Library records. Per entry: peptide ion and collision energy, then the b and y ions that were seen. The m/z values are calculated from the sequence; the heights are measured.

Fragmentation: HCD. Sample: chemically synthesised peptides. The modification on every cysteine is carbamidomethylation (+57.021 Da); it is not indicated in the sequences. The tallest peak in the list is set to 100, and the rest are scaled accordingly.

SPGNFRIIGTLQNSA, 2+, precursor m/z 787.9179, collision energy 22
291.1299 <20> <y3>
419.1885 <29> <y4>
522.2853 <10> <b10^2>
532.2725 <20> <y5>
642.8566 <35> <b12^2>
690.3417 <33> <y7>
699.8781 <61> <b13^2>
743.3940 <100> <b14^2>
772.4100 <17> <b7>
803.4258 <14> <y8>
885.4941 <86> <b8>
942.5156 <20> <b9>
1043.5632 <26> <b10>
1156.6473 <41> <b11>
1284.7059 <29> <b12>

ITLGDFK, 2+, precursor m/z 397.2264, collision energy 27
147.1128 <10> <y1>
215.1390 <36> <b2>
290.1605 <1> <y5^2>
294.1812 <63> <y2>
340.6843 <1> <y6^2>
385.2445 <1> <b4>
409.2082 <6> <y3>
466.2296 <34> <y4>
500.2715 <1> <b5>
579.3137 <95> <y5>
680.3614 <100> <y6>

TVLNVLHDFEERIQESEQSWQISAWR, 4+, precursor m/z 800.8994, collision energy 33
175.1190 <26> <y1>
201.1234 <38> <b2>
260.1373 <1> <y4^2>
314.2074 <8> <b3>
316.6794 <2> <y5^2>
361.1983 <14> <y2>
380.7086 <1> <y6^2>
428.2504 <18> <b4>
432.2354 <21> <y3>
473.7483 <1> <y7^2>
519.2674 <100> <y4>
527.3188 <14> <b5>
632.3515 <88> <y5>
640.4028 <3> <b6>
649.3248 <1> <b11^2>
727.3754 <3> <b12^2>
752.3694 <1> <b19^3>
760.4100 <58> <y6>
777.4617 <4> <b7>
783.9174 <1> <b13^2>
808.7120 <1> <y19^3>
847.9467 <5> <b14^2>
854.3983 <1> <y20^3>
892.4887 <3> <b8>
912.4680 <8> <b15^2>
946.4894 <11> <y7>
955.9839 <6> <b16^2>
1016.9954 <1> <y16^2>
1020.5052 <14> <b17^2>
1033.5214 <9> <y8>
1039.5571 <1> <b9>
1084.5345 <11> <b18^2>
1128.0505 <9> <b19^2>
1155.0509 <1> <y18^2>
1161.5800 <2> <y9>
1168.5997 <2> <b10>
1212.5643 <3> <y19^2>
1221.0902 <2> <b20^2>
1281.0939 <2> <y20^2>
1285.1195 <1> <b21^2>
1297.6423 <1> <b11>
1337.6359 <1> <y21^2>

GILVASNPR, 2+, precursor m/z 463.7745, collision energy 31
171.1128 <24> <b2>
175.1190 <2> <y1>
272.1717 <7> <y2>
284.1969 <27> <b3>
322.1797 <1> <y6^2>
378.7218 <1> <y7^2>
383.2653 <1> <b4>
386.2146 <4> <y3>
473.2467 <23> <y4>
544.2838 <100> <y5>
643.3522 <71> <y6>
756.4363 <34> <y7>

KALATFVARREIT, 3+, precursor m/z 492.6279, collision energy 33
120.0655 <3> <y1>
200.1394 <4> <b2>
233.1496 <1> <y2>
313.2234 <1> <b3>
337.7008 <1> <y5^2>
373.2194 <1> <y6^2>
384.2605 <1> <b4>
401.7447 <1> <b8^2>
422.7536 <1> <y7^2>
479.7953 <1> <b9^2>
485.3082 <1> <b5>
496.2878 <2> <y8^2>
518.2933 <1> <y4>
546.8116 <8> <y9^2>
557.8458 <1> <b10^2>
582.3302 <24> <y10^2>
622.3671 <1> <b11^2>
632.3766 <1> <b6>
638.8723 <58> <y11^2>
674.3908 <100> <y12^2>
674.3944 <100> <y5>
731.4450 <1> <b7>
745.4315 <1> <y6>
802.4822 <1> <b8>
991.5684 <1> <y8>

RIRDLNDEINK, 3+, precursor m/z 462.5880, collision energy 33
131.0815 <4> <y2^2>
147.1128 <23> <y1>
213.6504 <2> <b3^2>
261.1557 <8> <y2>
271.1639 <17> <b4^2>
374.2398 <2> <y3>
384.7274 <5> <b6^2>
423.2218 <1> <y7^2>
426.2935 <1> <b3>
442.2408 <100> <b7^2>
506.7621 <98> <b8^2>
541.3205 <4> <b4>
563.3042 <14> <b9^2>
620.3256 <18> <b10^2>
883.4744 <2> <b7>

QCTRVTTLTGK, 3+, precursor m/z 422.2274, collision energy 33
147.1128 <56> <y1>
204.1343 <85> <y2>
289.0965 <2> <b2>
305.1819 <100> <y3>
418.2660 <32> <y4>
438.2691 <15> <y8^2>
488.7929 <36> <y9^2>
519.3137 <40> <y5>
559.7848 <18> <b10^2>
568.8082 <21> <y10^2>
620.3614 <18> <y6>
847.4091 <3> <b7>

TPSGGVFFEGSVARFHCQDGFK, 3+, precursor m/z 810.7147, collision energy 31
147.1128 <26> <y1>
199.1077 <40> <b2>
286.1397 <13> <b3>
351.2027 <37> <y3>
466.2296 <8> <y4>
499.2511 <10> <b6>
754.3188 <13> <y6>
754.8568 <28> <y13^2>
793.3879 <13> <b8>
819.3781 <21> <y14^2>
892.9123 <40> <y15^2>
966.4465 <99> <y16^2>
1015.9807 <17> <y17^2>
1044.4915 <33> <y18^2>
1073.0022 <46> <y19^2>
1116.5182 <100> <y20^2>
1165.5524 <11> <b12>

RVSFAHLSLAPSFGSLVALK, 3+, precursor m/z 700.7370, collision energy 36
147.1128 <20> <y1>
260.1969 <8> <y2>
331.2340 <11> <y3>
349.6903 <100> <b6^2>
406.2323 <36> <b7^2>
430.3024 <7> <y4>
449.7483 <90> <b8^2>
490.2773 <4> <b4>
506.2903 <14> <b9^2>
509.8002 <8> <y10^2>
541.8089 <18> <b10^2>
543.3865 <2> <y5>
561.3143 <90> <b5>
633.8513 <4> <b12^2>
687.4399 <11> <y7>
698.3733 <48> <b6>
735.8962 <3> <b14^2>
779.4122 <9> <b15^2>
834.5084 <9> <y8>
898.4894 <3> <b8>
921.5404 <15> <y9>
1011.5734 <3> <b9>
1018.5931 <37> <y10>
1082.6106 <18> <b10>
1089.6302 <8> <y11>

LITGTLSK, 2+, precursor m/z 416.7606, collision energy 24
147.1128 <2> <y1>
227.1754 <17> <b2>
234.1448 <6> <y2>
303.6765 <1> <y6^2>
328.2231 <1> <b3>
347.2289 <2> <y3>
360.2185 <2> <y7^2>
448.2766 <1> <y4>
486.2922 <1> <b5>
505.2980 <8> <y5>
606.3457 <100> <y6>
686.4083 <1> <b7>
719.4298 <10> <y7>

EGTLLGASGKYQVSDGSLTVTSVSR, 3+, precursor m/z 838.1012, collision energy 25
288.1190 <3> <b3>
401.2031 <10> <b4>
448.2514 <4> <y4>
514.2871 <15> <b5>
549.2991 <16> <y5>
603.3117 <7> <b12^2>
648.3675 <15> <y6>
696.3619 <3> <b14^2>
749.4152 <31> <y7>
782.3861 <4> <b16^2>
825.9021 <6> <b17^2>
862.4993 <12> <y8>
882.4442 <3> <b18^2>
892.4629 <10> <y17^2>
932.9680 <3> <b19^2>
935.9789 <13> <y18^2>
949.5313 <6> <y9>
971.4974 <11> <y19^2>
1000.0082 <100> <y20^2>
1006.5527 <8> <y10>
1056.5502 <38> <y21^2>
1113.0923 <4> <y22^2>
1121.5797 <11> <y11>
1205.6161 <4> <b12>
1208.6117 <22> <y12>
1307.6802 <4> <y13>

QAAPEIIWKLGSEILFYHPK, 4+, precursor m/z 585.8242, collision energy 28
136.0737 <4> <immonium Y>
147.1128 <1> <y1>
191.1159 <1> <y3^2>
200.1030 <10> <b2>
244.1656 <19> <y2>
271.1401 <11> <b3>
272.6476 <1> <y4^2>
346.1818 <14> <y5^2>
381.2245 <8> <y3>
402.7238 <19> <y6^2>
459.2658 <3> <y7^2>
497.2354 <4> <b5>
539.9644 <2> <y13^3>
544.2878 <32> <y4>
567.3031 <2> <y9^2>
575.8346 <1> <b10^2>
577.6591 <3> <y14^3>
595.8138 <3> <y10^2>
604.3453 <1> <b11^2>
610.3195 <11> <b6>
615.3538 <2> <y15^3>
647.8613 <1> <b12^2>
652.3559 <5> <y11^2>
658.3680 <2> <y16^3>
690.7189 <39> <y17^3>
691.3562 <100> <y5>
712.3826 <12> <b13^2>
714.3979 <7> <y18^3>
716.4034 <7> <y12^2>
723.4036 <8> <b7>
768.9247 <5> <b14^2>
804.4403 <40> <y6>
809.4431 <16> <y13^2>
865.9850 <8> <y14^2>
909.4828 <4> <b8>
917.5244 <4> <y7>
922.5271 <6> <y15^2>
987.0484 <3> <y16^2>
1037.5779 <1> <b9>
1190.6205 <2> <y10>
1303.7045 <1> <y11>

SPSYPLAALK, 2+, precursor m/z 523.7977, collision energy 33
147.1128 <13> <y1>
185.0921 <44> <b2>
260.1969 <6> <y2>
272.1241 <18> <b3>
306.7076 <15> <y6^2>
331.2340 <8> <y3>
388.2393 <2> <y7^2>
402.2711 <9> <y4>
435.1874 <4> <b4>
480.2816 <50> <y9^2>
515.3552 <4> <y5>
612.4079 <100> <y6>
645.3243 <1> <b6>
775.4713 <24> <y7>
787.3985 <2> <b8>
862.5033 <52> <y8>
959.5560 <3> <y9>